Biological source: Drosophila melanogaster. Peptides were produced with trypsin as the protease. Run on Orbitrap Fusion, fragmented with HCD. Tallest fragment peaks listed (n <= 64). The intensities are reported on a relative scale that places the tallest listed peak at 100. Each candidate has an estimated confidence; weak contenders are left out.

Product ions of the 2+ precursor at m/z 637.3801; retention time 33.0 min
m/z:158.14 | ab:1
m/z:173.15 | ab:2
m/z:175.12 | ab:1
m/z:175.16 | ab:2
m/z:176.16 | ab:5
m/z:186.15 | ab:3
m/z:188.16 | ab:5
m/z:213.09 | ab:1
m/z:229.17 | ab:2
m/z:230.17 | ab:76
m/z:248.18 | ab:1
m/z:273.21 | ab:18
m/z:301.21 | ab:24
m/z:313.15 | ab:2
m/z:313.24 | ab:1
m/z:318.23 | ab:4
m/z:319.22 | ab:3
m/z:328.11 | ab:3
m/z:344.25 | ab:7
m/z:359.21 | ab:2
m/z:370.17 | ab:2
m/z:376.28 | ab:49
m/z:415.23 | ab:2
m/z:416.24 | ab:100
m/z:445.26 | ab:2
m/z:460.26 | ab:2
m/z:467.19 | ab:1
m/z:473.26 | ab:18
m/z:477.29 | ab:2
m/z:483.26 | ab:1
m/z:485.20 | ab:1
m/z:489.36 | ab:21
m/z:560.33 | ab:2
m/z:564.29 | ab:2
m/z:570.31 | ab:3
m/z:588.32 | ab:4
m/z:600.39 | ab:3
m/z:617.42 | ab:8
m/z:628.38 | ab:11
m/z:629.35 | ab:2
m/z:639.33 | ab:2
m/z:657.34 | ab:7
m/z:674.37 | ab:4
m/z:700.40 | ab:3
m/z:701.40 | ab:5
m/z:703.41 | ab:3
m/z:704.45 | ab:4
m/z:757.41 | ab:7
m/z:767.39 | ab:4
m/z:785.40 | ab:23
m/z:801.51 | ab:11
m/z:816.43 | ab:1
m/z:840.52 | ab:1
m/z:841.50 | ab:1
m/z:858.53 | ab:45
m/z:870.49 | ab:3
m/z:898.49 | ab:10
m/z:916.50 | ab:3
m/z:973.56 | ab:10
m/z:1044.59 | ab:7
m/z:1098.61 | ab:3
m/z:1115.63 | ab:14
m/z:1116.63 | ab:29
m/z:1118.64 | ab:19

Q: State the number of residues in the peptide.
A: 8 residues.

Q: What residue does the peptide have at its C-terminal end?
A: K (lysine).

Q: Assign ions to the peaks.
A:
y1 +K(+229.16): 376.28
y2 +I: 489.36
y3 +Q: 617.42
y4 +S: 704.45
y5 +P: 801.51
y6 +G: 858.53
y7 +D: 973.56
b1 +(+229.16)-A: 301.21
b2 +D: 416.24
b3 +G: 473.26
b4 +P: 570.31
b5 +S: 657.34
b6 +Q: 785.40
b7 +I: 898.49
y3-NH3: 600.39
y6-H2O: 840.52
y6-NH3: 841.50
b5-H2O: 639.33
b6-H2O: 767.39
a1: 273.21
a3: 445.26
a5: 629.35
a6: 757.41
a7: 870.49
precursor-H2O^2+: 628.38
int PSQ: 313.15
int GPSQ: 370.17
tag ion: 230.17

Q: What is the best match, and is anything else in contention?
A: (+229.16)-ADGPSQIK(+229.16), probability 99%

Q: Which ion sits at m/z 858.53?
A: The ion y6 accounts for m/z 858.53: the last 6 residues (GPSQIK), charge 1+.

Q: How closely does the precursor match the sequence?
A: Since the calculated m/z is 637.3794, the error works out to +1.0 ppm.